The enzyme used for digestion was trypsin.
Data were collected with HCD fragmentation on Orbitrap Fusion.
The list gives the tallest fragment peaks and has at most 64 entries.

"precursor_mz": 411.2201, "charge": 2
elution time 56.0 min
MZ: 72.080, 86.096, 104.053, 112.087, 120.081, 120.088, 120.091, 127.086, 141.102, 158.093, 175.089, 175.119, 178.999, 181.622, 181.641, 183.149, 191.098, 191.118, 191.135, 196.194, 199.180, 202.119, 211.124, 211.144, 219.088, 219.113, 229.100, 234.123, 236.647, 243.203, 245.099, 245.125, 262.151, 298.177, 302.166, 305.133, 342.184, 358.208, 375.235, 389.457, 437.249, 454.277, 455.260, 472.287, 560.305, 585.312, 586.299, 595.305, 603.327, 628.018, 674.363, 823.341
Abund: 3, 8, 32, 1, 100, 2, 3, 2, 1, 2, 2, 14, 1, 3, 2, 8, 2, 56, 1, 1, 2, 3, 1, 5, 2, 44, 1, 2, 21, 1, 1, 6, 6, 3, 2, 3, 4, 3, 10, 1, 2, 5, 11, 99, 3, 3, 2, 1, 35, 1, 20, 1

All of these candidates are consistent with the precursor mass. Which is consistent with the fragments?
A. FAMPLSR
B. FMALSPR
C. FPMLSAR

A; FAMPLSR.

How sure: 0.99
Matched peaks:
- y(1), 175.119
- y(2), 262.151
- y(3), 375.235
- y(4), 472.287
- y(4)²⁺, 236.647
- y(5), 603.327
- y(5)²⁺, 302.166
- y(6), 674.363
- b(2), 219.113
- y(1)-NH3, 158.093
- y(2)-NH3, 245.125
- y(3)-NH3, 358.208
- y(4)-H2O, 454.277
- y(4)-NH3, 455.260
- y(5)-H2O, 585.312
- y(5)-NH3, 586.299
- a(2), 191.118
- internal PL-CO, 183.149
- internal PL, 211.144
- internal MP, 229.100
- internal PLS, 298.177
- internal MPL, 342.184
- imm L/I, 86.096
- imm M, 104.053
- imm R-NH3, 112.087
- imm F, 120.081